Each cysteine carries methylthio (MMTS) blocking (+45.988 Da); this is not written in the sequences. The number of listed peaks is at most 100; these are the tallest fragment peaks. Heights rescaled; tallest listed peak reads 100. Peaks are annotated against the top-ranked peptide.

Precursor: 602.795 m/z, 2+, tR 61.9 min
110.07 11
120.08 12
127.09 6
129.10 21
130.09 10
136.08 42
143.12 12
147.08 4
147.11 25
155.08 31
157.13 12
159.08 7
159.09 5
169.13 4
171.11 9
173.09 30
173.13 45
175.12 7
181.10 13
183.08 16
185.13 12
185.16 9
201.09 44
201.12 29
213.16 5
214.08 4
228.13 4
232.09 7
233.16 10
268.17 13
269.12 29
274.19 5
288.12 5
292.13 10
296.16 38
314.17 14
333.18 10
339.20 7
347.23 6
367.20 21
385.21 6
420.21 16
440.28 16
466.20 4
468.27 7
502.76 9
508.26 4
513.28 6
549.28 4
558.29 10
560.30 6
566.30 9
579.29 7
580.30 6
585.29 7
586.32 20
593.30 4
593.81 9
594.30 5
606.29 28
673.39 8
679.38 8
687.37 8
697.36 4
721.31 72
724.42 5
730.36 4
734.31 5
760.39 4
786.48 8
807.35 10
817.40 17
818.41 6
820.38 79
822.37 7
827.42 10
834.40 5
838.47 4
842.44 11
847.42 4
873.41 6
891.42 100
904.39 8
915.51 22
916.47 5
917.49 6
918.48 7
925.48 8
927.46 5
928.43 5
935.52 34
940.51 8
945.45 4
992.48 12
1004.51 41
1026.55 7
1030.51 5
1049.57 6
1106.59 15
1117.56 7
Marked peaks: y1-18 129.10, y1-17 130.09, int(AV-28) 143.12, y1 147.11, int(AL-28) 157.13, imm W 159.09, int(AV) 171.11, a2 173.09, b2-18 183.08, int(AL) 185.13, b2 201.09, b3-18 296.16, b3 314.17, y3 333.18, b4-18 367.20, b4 385.21, y4 420.21, y9^2 502.76, y5 606.29, y6 721.31, y7 820.38, y8-18 873.41, y8 891.42, y9 1004.51
Rank 1: EALAVDWSGEK
Estimated probability: 0.99
Modifications: none
Share of listed intensity explained: 46%
Order not fixed by the main ion series: E1-A2, G9-E10

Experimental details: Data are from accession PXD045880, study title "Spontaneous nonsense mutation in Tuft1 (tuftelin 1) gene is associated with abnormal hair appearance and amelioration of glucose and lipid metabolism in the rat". The sample was sourced from Rattus norvegicus. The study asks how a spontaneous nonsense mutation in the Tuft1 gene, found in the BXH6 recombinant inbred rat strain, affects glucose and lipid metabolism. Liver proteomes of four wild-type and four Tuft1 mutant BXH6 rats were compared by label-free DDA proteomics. Recorded for this sample: strain: BXH6 recombinant inbred; material: liver; genotype: Tuft1 nonsense mutant. Digestion: trypsin. MS2 spectra: HCD, acquired on Orbitrap Exploris 480.